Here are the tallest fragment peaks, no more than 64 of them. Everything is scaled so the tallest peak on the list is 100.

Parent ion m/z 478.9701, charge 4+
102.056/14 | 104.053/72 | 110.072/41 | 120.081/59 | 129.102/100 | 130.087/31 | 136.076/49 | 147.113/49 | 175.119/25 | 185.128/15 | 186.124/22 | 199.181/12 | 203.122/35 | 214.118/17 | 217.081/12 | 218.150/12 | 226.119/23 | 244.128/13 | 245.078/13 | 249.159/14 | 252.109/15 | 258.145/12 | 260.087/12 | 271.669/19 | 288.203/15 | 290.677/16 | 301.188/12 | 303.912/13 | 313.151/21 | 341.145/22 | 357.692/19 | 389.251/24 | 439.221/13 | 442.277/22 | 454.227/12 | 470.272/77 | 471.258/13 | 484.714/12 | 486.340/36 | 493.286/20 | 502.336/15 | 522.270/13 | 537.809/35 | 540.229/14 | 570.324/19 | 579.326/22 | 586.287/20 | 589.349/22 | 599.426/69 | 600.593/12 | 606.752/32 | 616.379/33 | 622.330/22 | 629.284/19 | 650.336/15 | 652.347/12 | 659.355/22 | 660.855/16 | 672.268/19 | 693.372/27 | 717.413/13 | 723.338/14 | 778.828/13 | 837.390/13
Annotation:
mz,ion
147.113,y1 +K
439.221,y3 +YE
586.287,y4 +F
723.338,y5 +H
837.390,y6 +N
484.714,y7(2+) +M
606.752,y9(2+) +DE
672.268,y10(2+) +M
778.828,y12(2+) +NV
600.593,y14(3+) +DK
471.258,b4
570.324,b5 +V
129.102,y1-18
130.087,y1-17
258.145,y2-18
540.229,y8-18(2+)
454.227,b4-17
102.056,E immonium
104.053,M immonium
110.072,H immonium
120.081,F immonium
136.076,Y immonium
Proposed peptide: IDKNVMDEMNHFYEK
P(correct): 99%
Alternative assignments: -
Mass error: +0.9 ppm; Intensity explained: 41%; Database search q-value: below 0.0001; Protein match: 2-5A-dependent ribonuclease (Rnasel, Q05921); Protein positions: 634-648; Organism: Mus musculus; Observed mass: 1911.851 Da; Order not shown by the fragments: D2-K3, D7-E8, Y13-E14

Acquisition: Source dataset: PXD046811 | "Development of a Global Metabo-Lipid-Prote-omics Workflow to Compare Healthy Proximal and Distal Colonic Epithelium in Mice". In terms of species, the sample is from Mus musculus. Sample conditions: genotype: wild type; health: healthy. Protease used: trypsin. Instrument: Q Exactive HF-X, HCD.